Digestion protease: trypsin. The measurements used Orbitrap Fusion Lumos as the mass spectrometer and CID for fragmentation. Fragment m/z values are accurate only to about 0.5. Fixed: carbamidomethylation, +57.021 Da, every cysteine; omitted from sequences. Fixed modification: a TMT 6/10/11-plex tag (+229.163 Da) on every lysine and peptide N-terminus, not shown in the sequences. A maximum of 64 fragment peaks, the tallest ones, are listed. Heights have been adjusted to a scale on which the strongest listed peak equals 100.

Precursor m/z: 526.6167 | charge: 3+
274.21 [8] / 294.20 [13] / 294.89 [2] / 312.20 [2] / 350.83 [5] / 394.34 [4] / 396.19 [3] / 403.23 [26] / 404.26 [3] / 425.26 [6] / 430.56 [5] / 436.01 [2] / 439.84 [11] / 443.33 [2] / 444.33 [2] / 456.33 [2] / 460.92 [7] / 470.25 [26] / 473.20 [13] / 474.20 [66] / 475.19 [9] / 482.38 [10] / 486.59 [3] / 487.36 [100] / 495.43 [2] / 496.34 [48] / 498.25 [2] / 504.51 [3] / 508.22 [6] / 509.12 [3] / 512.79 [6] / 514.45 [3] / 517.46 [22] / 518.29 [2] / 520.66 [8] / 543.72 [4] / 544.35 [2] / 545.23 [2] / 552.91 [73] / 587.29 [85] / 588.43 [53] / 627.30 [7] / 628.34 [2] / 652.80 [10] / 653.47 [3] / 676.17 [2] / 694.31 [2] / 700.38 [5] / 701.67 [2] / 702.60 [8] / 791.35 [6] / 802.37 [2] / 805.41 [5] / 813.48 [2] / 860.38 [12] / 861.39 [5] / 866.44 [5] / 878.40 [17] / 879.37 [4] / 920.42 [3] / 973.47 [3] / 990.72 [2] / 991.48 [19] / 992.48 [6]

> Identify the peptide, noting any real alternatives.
{"SLDMDSIIAEVR": "almost certain"}

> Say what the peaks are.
{"y2": 274.21, "y3": 403.23, "y4": 474.20, "y5": 587.29, "y5²⁺": 294.20, "y6": 700.38, "y6²⁺": 350.83, "y7²⁺": 394.34, "y9²⁺": 517.46, "b5": 791.35, "b6": 878.40, "b6²⁺": 439.84, "b7": 991.48, "b7²⁺": 496.34, "b8²⁺": 552.91, "b10²⁺": 652.80, "b11²⁺": 702.60, "b6-H2O": 860.38, "b7-H2O": 973.47, "b7-H2O²⁺": 487.36, "y3 iso1": 404.26, "y4 iso1": 475.19, "b6-H2O iso1": 861.39, "b6 iso1": 879.37, "b7 iso1": 992.48}

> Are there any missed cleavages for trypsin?
Zero.

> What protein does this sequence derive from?
Keratin, type II cytoskeletal 8 (Krt8, Q10758), residues 253 to 264; number of other genes with the same peptide: 1.